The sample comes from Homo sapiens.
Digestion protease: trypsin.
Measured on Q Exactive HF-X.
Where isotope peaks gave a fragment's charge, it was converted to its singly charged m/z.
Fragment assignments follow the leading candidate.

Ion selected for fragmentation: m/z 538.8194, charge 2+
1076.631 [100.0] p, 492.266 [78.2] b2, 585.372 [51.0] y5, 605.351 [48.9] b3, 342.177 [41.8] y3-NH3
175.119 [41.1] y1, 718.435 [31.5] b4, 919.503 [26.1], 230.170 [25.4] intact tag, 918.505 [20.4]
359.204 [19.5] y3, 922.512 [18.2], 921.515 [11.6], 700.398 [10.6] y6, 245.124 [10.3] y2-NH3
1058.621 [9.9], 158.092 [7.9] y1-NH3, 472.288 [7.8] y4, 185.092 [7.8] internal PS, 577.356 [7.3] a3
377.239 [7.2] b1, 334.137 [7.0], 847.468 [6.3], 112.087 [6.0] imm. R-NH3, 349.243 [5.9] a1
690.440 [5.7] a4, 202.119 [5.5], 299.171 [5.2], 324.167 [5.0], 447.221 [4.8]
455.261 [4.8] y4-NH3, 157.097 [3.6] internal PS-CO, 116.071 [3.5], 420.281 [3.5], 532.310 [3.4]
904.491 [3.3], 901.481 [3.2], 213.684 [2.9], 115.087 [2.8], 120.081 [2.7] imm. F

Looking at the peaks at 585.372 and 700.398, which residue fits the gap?
Observed 115.026, residue mass 115.027, matched to aspartate (D).

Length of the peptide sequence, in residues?
Residues: 7.

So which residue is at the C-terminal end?
That is arginine (R).

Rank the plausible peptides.
[TMT6plex]-FDILPSR 98%

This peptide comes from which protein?
Protein-glutamine gamma-glutamyltransferase E (TGM3, Q08188), residues 659 to 665.

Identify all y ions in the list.
y1, y3, y4, y5 and y6.

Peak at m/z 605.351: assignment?
That peak, m/z 605.351, is b3: the first 3 residues (FDI), charge 1+.

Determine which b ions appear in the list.
b1, b2, b3 and b4.